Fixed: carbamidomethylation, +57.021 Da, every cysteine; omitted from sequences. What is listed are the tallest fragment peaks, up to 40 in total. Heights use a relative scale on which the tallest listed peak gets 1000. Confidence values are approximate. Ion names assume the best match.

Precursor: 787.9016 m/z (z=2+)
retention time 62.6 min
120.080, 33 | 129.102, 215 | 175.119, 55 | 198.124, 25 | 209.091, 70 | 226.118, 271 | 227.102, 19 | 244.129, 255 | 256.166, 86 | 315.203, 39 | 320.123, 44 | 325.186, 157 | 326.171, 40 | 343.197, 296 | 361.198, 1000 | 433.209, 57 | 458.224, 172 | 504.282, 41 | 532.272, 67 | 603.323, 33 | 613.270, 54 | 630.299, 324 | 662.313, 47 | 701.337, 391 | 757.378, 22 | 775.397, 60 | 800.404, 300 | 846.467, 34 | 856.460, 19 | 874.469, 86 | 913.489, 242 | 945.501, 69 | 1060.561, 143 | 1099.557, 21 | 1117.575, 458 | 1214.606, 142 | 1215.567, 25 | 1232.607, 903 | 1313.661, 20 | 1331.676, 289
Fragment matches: 175.119: y1 +R, 361.198: y2 +W, 630.299: y5 +PGD, 701.337: y6 +A, 800.404: y7 +V, 913.489: y8 +L, 1060.561: y9 +F, 1117.575: y10 +G, 1232.607: y11 +N[Deamidated], 1331.676: y12 +V, 244.129: b2 +DK, 343.197: b3 +V, 458.224: b4 +N[Deamidated], 662.313: b6 +GF, 775.397: b7 +L, 874.469: b8 +V, 945.501: b9 +A, 1214.606: b12 +PGD, 613.270: y5-NH3, 1313.661: y12-H2O, 226.118: b2-H2O, 227.102: b2-NH3, 325.186: b3-H2O, 326.171: b3-NH3, 856.460: b8-H2O, 315.203: a3, 846.467: a8, 320.123: int N[Deamidated]GF, 433.209: int N[Deamidated]GFL, 120.080: F immonium
Sequence: DKVN[Deamidated]GFLVAPGDWR (prob. 99%)
PTMs: deamidation on N4
Formula: C72H107N19O21
Theoretical neutral mass: 1573.7889 Da
Error: -0.2 ppm
Matched intensity: 91%
Bond coverage: 10 of 13
Protein: Glycosyl transferase family 1 domain-containing protein (SMACR_05699, A0A8S8ZNX9)
Position in protein: 765-778
Protein's organism: Sordaria macrospora
Neutral mass: 1573.789 Da

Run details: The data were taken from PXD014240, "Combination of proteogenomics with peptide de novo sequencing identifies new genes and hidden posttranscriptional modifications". Source organism: Sordaria macrospora. Digestion of the proteins employed trypsin.